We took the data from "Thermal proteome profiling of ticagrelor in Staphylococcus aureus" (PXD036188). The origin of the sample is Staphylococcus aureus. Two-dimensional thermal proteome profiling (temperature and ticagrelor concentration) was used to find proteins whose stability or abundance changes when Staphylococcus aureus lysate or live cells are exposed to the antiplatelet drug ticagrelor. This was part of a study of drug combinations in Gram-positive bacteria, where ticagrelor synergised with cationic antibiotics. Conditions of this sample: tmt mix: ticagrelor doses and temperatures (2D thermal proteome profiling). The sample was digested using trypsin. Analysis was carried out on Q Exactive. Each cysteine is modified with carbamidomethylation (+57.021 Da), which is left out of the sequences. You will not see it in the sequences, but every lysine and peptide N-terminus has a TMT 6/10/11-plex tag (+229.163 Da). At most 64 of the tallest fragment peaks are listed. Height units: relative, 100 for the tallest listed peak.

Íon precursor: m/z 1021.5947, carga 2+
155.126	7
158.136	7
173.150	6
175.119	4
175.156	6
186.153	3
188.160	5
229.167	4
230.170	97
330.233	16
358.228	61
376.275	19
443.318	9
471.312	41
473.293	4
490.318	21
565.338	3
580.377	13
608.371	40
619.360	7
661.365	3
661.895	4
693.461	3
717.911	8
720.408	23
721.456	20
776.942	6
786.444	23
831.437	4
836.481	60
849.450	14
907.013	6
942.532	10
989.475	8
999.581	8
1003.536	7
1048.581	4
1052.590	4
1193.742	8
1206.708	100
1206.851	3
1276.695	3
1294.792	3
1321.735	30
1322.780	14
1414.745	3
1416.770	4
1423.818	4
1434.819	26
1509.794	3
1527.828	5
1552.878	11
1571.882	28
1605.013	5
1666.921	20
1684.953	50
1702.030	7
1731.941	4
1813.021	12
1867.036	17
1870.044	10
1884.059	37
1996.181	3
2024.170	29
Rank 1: QLHLDKETENK [almost certain, 99%]
Mods: only the fixed ones; Chemical formula: C81[13C]12H155N20[15N]3O27; Calculated monoisotopic mass: 2041.1776 Da; Explained intensity: 77%; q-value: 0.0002; Precursor neutral mass: 2041.175 Da; Residues whose order the peaks leave open: none
Annotation: whole tag at 230.170; a1 at 330.233; b1 at 358.228; y1 at 376.275; a2 at 443.318; b2 at 471.312; y2-NH3 at 473.293; y2 at 490.318; a3 at 580.377; b3 at 608.371; y3 at 619.360; y7^2+ at 661.365; b7^2+ at 661.895; a4 at 693.461; y8^2+ at 717.911; y4 at 720.408; b4 at 721.456; b9^2+ at 776.942; y9^2+ at 786.444; y5-H2O at 831.437; b5 at 836.481; y5 at 849.450; b6 at 1193.742; y6 at 1206.708; a7 at 1294.792; y7 at 1321.735; b7 at 1322.780; b8 at 1423.818; y8 at 1434.819; b9 at 1552.878; y9 at 1571.882; b10 at 1666.921; y10 at 1684.953